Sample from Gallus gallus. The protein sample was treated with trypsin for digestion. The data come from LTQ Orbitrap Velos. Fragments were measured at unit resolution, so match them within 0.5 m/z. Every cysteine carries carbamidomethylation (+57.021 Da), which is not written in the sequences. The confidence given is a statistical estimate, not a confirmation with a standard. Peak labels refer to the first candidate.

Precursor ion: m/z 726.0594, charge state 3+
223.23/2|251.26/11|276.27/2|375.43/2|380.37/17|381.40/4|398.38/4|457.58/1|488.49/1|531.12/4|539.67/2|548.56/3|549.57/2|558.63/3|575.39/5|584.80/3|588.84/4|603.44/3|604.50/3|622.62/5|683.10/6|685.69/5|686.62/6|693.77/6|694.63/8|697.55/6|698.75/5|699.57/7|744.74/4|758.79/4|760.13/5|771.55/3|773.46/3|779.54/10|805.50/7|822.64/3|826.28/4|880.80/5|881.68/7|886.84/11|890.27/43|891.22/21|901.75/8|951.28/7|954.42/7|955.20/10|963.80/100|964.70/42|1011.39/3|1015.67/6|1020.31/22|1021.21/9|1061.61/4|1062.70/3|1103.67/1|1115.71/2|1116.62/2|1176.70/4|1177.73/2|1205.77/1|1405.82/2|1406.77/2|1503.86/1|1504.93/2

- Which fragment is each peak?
  575.39 y5
805.50 y7 +TE
1061.61 y9 +KQ
1176.70 y10 +D
588.84 y10++
1405.82 y12 +TK
760.13 y13++ +I
890.27 y15++ +PY
963.80 y16++ +F
1020.31 y17++ +L
251.26 b2 +HL
398.38 b3 +F
771.55 b6 +PYI
1115.71 b9 +TKD
622.62 b10++ +K
901.75 b15++
951.28 b16++ +V
1015.67 b17++ +E
380.37 b3-H2O
381.40 b3-H2O M+1
1062.70 y9 M+1
1177.73 y10 M+1
1406.77 y12 M+1

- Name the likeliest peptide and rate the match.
  HLFPYITKDKQTESLVEK, probability 0.99

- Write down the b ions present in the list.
  b2, b3, b6, b9, b10, b15, b16 and b17.

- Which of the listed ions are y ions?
  y5, y7, y9, y10, y12, y13, y15, y16 and y17.

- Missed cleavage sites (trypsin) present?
  Yes; the enzyme missed 2, after K8 and K10.

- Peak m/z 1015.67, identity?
  Peak at m/z 1015.67, assigned b17++: the first 17 residues (HLFPYITKDKQTESLVE), charge 2+.